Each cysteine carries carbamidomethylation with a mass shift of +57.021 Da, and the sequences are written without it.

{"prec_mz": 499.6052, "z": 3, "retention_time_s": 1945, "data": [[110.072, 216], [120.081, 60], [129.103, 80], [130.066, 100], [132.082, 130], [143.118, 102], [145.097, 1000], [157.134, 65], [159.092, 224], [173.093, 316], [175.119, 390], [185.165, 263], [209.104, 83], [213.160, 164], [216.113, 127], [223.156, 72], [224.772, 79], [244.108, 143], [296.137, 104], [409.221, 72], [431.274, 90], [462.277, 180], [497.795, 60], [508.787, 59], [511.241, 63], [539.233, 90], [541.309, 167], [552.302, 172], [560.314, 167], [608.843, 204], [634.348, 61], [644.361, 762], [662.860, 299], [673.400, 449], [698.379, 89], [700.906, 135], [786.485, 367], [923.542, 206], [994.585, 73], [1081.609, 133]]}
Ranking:
  TAGWSAHILEQKR 99%
Modified residues: none | Molecular formula: C66H105N21O19 | Precursor mass error: +2.8 ppm | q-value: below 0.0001 | Neutral mass: 1495.794 Da | Residues whose order the peaks leave open: Q11-K12
Labelled peaks: 110.072 = immonium H | 145.097 = a2 | 159.092 = immonium W | 173.093 = b2 | 175.119 = y1 | 209.104 = internal-AH | 216.113 = internal-GW-CO | 244.108 = internal-GW | 296.137 = internal-SAH | 409.221 = internal-SAHI | 431.274 = y3 | 462.277 = y7^2 | 497.795 = y8^2 | 541.309 = y9^2 | 560.314 = y4 | 634.348 = y10^2 | 662.860 = y11^2 | 673.400 = y5 | 698.379 = y12^2 | 786.485 = y6 | 923.542 = y7 | 994.585 = y8 | 1081.609 = y9

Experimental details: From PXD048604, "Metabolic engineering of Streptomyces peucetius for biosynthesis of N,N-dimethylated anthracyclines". Species: Streptomyces peucetius subsp. caesius. Digest: trypsin. Mass spectrometer: Q Exactive HF. Fragmentation method: HCD.